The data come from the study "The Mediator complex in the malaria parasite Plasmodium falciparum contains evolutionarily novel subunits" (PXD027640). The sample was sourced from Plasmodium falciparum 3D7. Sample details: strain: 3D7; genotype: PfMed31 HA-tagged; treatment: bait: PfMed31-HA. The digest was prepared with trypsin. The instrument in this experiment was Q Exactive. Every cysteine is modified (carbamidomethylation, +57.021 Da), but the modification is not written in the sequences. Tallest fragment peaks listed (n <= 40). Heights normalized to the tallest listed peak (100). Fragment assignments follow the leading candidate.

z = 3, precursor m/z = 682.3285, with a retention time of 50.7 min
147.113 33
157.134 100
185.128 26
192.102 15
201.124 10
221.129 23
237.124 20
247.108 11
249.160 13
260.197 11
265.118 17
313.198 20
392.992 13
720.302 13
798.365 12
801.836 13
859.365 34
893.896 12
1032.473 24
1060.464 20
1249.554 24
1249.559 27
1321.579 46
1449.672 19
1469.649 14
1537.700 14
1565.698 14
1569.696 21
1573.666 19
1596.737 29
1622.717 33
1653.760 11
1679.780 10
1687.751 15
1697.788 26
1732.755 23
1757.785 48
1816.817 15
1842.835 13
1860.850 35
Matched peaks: 147.11: y1 +K | 260.20: y2 +L | 1249.56: y10 | 1449.67: y12 +SL | 1596.74: y13 +F | 1697.79: y14 +T | 1860.85: y15 +Y | 185.13: b2 +AL | 1060.46: b9 | 1321.58: b11 +FN | 1565.70: b13 +PF | 1622.72: b14 +G | 1679.78: y14-H2O | 1842.84: y15-H2O | 157.13: a2 | 1032.47: a9 | 1537.70: a13 | 201.12: internal SL | 237.12: internal YT-CO | 247.11: internal YT-H2O | 265.12: internal YT
Putative peptide: ALYTFSLPEFNPFGYLK and a calcium ion in place of two protons (+37.947 Da), position not fixed by the fragments (90%)
Protein's organism: Plasmodium falciparum
Precursor neutral mass: 2043.964 Da